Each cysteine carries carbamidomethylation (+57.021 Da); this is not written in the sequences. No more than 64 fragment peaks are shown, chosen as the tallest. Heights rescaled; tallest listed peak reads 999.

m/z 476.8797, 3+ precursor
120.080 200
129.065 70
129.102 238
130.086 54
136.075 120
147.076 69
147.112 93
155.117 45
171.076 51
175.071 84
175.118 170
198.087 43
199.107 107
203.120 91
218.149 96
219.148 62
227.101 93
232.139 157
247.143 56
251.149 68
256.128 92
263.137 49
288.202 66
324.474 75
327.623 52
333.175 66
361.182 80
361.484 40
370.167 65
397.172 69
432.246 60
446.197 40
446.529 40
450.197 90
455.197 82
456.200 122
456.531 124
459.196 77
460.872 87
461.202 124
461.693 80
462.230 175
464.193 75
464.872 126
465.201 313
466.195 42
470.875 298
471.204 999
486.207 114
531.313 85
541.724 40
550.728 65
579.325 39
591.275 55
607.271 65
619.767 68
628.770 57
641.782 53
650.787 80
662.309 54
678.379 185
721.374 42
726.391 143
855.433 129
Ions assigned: 175.118 is y(1) +R, 232.139 is y(2) +G, 361.182 is y(3) +E, 462.230 is y(4) +T, 591.275 is y(5) +E, 662.309 is y(6) +A, 550.728 is y(10) 2+, 607.271 is y(11) 2+ +L, 650.787 is y(12) 2+ +S, 541.724 is y(10)-H2O 2+, 641.782 is y(12)-H2O 2+, 198.087 is b(2)-H2O, 470.875 is precursor-H2O 3+, 471.204 is precursor-NH3 3+
Likeliest peptide: QSLEASLAETEGR plus a calcium ion in place of two protons (+37.947 Da), site not determined - fairly high, 90%
Observed mass: 1427.617 Da

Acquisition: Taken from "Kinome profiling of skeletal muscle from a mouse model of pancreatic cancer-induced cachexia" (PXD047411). Species: Mus musculus. Experimental condition: strain: C57BL/6J; material: quadriceps muscle; extract: multiplexed kinase inhibitor bead enrichment. The digest was prepared with trypsin. Note that the data were acquired on Q Exactive HF with HCD fragmentation.